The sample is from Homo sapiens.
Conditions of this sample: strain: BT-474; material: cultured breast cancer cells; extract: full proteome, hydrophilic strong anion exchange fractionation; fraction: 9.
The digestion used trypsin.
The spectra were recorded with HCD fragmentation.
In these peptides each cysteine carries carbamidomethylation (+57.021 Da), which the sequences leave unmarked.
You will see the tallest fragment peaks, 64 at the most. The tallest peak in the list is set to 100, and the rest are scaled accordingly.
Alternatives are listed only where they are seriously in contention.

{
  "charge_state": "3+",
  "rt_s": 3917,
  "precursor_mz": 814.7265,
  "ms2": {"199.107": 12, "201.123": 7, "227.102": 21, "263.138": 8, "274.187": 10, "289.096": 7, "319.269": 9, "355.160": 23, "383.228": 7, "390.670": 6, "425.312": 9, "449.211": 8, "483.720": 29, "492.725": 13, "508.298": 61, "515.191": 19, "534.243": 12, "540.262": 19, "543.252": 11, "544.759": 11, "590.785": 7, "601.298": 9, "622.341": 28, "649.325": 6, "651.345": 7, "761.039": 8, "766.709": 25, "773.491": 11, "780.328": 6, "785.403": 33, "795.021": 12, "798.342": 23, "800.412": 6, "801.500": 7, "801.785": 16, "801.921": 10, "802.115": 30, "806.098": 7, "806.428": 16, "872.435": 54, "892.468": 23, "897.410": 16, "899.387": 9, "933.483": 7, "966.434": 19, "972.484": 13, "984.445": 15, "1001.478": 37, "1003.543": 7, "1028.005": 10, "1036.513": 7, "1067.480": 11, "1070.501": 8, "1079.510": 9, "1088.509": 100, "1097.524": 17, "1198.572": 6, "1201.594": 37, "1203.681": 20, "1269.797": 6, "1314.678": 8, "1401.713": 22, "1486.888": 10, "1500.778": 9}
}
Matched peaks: 1088.51 [y9] | 508.30 [y4] | 872.44 [y7] | 1201.59 [y10] | 1001.48 [y8] | 785.40 [y6] | 622.34 [y5] | 766.71 [y20+++] | 892.47 [y16++] | 355.16 [int PEQ] | 1401.71 [y12] | 227.10 [int PE] | 515.19 [int PEQC] | 984.45 [y8-NH3] | 492.73 [y8-NH3++] | 972.48 [y17++] | 199.11 [int PE-CO] | 544.76 [y9++] | 274.19 [y2] | 1028.01 [y18-NH3++] | 601.30 [y10++] | 1500.78 [y13] | 1314.68 [y11] | 1070.50 [y9-H2O] | 1036.51 [y18++] | 383.23 [int PSVV] | 201.12 [int SL] | 289.10 [int QC] | 649.33 [y11-NH3++]
Candidate: (carb)-TPEQCPSVVSLLSESYNPHVR
Probability correct: 0.99
Monoisotopic mass: 2441.1645 Da
Intensity explained: 61%
Bonds covered: 15 of 20
Source protein: 26S proteasome non-ATPase regulatory subunit 1 (PSMD1, Q99460)
Order not shown by the fragments: P2-E3, P6-V8, P18-H19, V20-R21